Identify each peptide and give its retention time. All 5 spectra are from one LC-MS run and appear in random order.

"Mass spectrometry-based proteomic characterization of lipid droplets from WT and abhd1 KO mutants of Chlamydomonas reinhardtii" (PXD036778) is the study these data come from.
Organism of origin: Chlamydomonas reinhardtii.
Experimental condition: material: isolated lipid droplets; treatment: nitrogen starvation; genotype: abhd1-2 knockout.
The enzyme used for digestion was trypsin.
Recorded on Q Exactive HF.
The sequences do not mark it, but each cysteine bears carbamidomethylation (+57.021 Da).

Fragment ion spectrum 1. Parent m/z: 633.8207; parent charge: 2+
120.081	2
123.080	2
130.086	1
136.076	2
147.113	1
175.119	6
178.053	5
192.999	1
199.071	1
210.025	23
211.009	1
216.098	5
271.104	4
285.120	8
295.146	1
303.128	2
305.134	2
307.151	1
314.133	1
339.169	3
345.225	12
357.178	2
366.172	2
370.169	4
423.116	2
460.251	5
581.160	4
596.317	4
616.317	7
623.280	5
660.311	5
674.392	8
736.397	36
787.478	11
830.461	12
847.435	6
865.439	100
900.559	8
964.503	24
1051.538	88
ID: TNSVEYLDAVR 0.99
Assigned peaks: immonium Y = 136.076, y1 = 175.119, b2-NH3 = 199.071, b2 = 216.098, b3-H2O = 285.120, b3 = 303.128, y3 = 345.225, y4 = 460.251, y6 = 736.397, y7-H2O = 847.435, y7 = 865.439, y8 = 964.503, y9 = 1051.538
tR = 68.0 min

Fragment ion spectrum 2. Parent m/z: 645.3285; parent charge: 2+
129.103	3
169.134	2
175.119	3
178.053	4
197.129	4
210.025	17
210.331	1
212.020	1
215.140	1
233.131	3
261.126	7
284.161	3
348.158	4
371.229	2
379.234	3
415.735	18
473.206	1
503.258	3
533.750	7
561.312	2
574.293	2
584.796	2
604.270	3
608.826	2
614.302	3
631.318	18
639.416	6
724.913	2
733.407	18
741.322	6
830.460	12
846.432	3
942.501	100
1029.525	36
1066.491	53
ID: M[Oxidation]LSPTLGAAAADR 0.99
Assigned peaks: y1 = 175.119, b2-CH4SO = 197.129, int(TL) = 215.140, a2 = 233.131, b2 = 261.126, b3-CH4SO = 284.161, b3 = 348.158, y5 = 503.258, y6 = 574.293, y7 = 631.318, y10 = 942.501, y11 = 1029.525
tR = 50.9 min

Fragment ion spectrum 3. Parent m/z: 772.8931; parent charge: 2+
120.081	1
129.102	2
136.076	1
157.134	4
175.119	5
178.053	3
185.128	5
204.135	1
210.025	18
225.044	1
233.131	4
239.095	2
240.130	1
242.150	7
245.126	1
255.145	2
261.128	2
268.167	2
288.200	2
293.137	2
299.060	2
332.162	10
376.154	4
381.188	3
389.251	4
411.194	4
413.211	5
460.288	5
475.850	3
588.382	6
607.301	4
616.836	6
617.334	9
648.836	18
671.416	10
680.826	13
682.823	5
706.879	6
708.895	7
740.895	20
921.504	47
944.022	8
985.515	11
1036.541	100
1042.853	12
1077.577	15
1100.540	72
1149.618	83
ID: ALM[Oxidation]IDSYM[Oxidation]KATLR 0.99
Assigned peaks: immonium Y = 136.076, a2 = 157.134, y1 = 175.119, b2 = 185.128, b3-CH4SO = 268.167, y2 = 288.200, b3 = 332.162, int(M[Oxidation]ID) = 376.154, y3 = 389.251, y4 = 460.288, y5 = 588.382, y6-CH4SO = 671.416, precursor-CH4SO++ = 740.895, y8 = 985.515, y9-CH4SO = 1036.541, y9 = 1100.540
tR = 62.2 min

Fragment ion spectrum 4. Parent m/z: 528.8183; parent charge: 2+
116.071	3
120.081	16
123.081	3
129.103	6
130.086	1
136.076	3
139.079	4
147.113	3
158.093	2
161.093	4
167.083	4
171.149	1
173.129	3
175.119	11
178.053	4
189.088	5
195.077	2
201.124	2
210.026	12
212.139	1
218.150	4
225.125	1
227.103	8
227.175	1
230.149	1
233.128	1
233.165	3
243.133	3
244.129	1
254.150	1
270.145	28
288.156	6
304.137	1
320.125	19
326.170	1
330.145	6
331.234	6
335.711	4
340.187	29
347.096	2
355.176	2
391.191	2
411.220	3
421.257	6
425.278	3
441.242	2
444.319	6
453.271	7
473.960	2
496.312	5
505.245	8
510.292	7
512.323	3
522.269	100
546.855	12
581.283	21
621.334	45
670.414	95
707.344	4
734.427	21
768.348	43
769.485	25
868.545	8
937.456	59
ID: STVVPELLAK 0.99
Assigned peaks: y1-H2O = 129.103, y1-NH3 = 130.086, y1 = 147.113, a2 = 161.093, b2 = 189.088, y2-NH3 = 201.124, y2 = 218.150, b3-H2O = 270.145, b3 = 288.156, int(VPE) = 326.170, y3 = 331.234, y6++ = 335.711, int(PEL) = 340.187, y4 = 444.319, int(PELL) = 453.271, y6 = 670.414, y7 = 769.485, y8 = 868.545
tR = 80.6 min

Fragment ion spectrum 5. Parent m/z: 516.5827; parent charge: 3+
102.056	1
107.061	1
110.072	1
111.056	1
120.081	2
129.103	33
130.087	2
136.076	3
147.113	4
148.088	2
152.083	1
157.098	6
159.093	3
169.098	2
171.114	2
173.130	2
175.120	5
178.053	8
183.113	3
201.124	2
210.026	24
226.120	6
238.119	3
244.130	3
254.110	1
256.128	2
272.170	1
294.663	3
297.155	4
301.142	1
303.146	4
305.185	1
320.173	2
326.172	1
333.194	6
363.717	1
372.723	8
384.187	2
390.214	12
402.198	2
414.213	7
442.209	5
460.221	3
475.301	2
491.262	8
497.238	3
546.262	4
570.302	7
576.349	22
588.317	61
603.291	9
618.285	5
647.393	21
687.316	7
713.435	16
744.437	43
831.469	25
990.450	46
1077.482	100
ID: GVADKSGSEEPTGWK 0.99
Assigned peaks: immonium E = 102.056, a2 = 129.103, y1-NH3 = 130.087, y1 = 147.113, b2 = 157.098, immonium W = 159.093, int(VA) = 171.114, int(PTG-H2O) = 238.119, int(DK) = 244.130, int(PTG) = 256.128, y5++ = 294.663, y2 = 333.194, y3 = 390.214, int(ADKS) = 402.198, int(PTGW) = 442.209, y4 = 491.262, y5-H2O = 570.302, y5 = 588.317, y11++ = 603.291, y13-H2O++ = 687.316, y9 = 990.450, y10 = 1077.482
tR = 31.2 min